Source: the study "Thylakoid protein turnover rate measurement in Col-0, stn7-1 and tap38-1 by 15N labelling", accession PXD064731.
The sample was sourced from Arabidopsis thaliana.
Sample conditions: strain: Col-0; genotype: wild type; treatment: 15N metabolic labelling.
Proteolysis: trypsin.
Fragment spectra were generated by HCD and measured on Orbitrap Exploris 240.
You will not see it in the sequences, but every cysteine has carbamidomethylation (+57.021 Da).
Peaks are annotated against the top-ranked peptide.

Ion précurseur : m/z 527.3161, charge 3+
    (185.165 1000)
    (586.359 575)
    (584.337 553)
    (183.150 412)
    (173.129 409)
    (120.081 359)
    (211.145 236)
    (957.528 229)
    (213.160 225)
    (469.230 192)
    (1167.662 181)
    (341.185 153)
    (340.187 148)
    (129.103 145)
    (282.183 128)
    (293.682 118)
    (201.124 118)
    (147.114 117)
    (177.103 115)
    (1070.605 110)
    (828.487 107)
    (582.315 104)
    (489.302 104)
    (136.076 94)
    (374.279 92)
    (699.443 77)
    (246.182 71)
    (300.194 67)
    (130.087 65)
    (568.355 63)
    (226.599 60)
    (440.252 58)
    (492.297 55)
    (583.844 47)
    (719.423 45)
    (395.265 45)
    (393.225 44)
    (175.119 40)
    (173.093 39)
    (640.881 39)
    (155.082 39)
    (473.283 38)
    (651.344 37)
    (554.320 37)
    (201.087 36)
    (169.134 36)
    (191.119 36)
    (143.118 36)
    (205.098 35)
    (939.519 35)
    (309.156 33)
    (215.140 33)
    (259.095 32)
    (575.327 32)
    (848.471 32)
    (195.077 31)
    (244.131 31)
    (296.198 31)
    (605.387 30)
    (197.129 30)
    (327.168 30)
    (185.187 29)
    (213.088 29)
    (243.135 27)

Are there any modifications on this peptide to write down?
Yes. Reportable: deamidation on N11.

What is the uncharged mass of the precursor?
Using (m/z − 1.00728) × 3, the mass is 1578.926 Da.

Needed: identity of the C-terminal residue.
Lysine, K.

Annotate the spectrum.
ion	m/z
a(2)+	185.165
y(5)+	586.359
y(10)++	584.337
int IP-CO	183.150
int IS-CO	173.129
int IP	211.145
y(8)+	957.528
b(2)+	213.160
int PLEE	469.230
y(10)+	1167.662
int PN(+0.98)K	341.185
int PLE	340.187
y(1)-H2O+	129.103
b(3)-H2O+	282.183
y(5)++	293.682
int IS	201.124
y(1)+	147.114
y(9)+	1070.605
y(7)+	828.487
int PLEEL	582.315
y(4)+	489.302
y(3)+	374.279
y(6)+	699.443
y(2)+	246.182
b(3)+	300.194
y(1)-NH3+	130.087
int PN(+0.98)KV	440.252
b(4)-H2O+	395.265
y(11)++	640.881
y(8)-H2O+	939.519
int LE-CO	215.140
int EE	259.095
y(10)-H2O++	575.327
int N(+0.98)K	244.131
int PN(+0.98)	213.088
int LE	243.135

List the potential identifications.
1. VISIPLEELPN(+0.98)KVK - 0.99

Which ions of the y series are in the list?
y1, y2, y3, y4, y5, y6, y7, y8, y9, y10 and y11.